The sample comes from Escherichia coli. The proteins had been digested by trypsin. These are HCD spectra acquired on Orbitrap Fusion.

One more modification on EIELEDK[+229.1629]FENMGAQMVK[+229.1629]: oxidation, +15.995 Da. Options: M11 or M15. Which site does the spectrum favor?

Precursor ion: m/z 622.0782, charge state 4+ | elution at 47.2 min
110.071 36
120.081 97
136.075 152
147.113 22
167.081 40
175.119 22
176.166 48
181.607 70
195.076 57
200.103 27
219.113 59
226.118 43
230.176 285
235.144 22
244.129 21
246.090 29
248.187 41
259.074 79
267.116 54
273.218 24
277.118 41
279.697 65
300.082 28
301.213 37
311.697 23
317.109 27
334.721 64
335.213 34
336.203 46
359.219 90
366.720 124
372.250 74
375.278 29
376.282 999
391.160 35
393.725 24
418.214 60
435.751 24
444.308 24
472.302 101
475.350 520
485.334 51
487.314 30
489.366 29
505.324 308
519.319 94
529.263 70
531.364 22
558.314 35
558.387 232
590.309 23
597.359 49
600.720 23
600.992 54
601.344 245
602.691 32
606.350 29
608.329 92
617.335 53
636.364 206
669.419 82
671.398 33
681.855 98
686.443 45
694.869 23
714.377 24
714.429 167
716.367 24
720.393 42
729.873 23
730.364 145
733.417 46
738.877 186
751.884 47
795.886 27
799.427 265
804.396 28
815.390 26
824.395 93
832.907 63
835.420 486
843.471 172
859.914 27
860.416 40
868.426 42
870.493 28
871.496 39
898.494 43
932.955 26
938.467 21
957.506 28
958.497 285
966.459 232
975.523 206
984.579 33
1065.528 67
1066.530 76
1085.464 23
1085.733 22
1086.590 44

For b11^2 at 804.396, b12^2 at 832.907 and b13^2 at 868.426, M15 gives a match and placement on M11 gives none. Modification site M15, peptide EIELEDK[+229.1629]FENMGAQM[+15.9949]VK[+229.1629].

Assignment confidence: 0.99
Assignments: 475.350 -> y2, 311.697 -> y3^2, 1086.590 -> b7, 617.335 -> b8^2, 681.855 -> b9^2, 738.877 -> b10^2, 804.396 -> b11^2, 832.907 -> b12^2, 868.426 -> b13^2, 558.387 -> y3-CH4SO, 279.697 -> y3-CH4SO^2, 686.443 -> y4-CH4SO, 733.417 -> y4-NH3, 608.329 -> b8-H2O^2, 729.873 -> b10-H2O^2, 730.364 -> b10-NH3^2, 795.886 -> b11-NH3^2, 824.395 -> b12-NH3^2, 859.914 -> b13-NH3^2, 391.160 -> int. FEN, 120.081 -> F immonium, 860.416 -> b13-NH3^2 isotope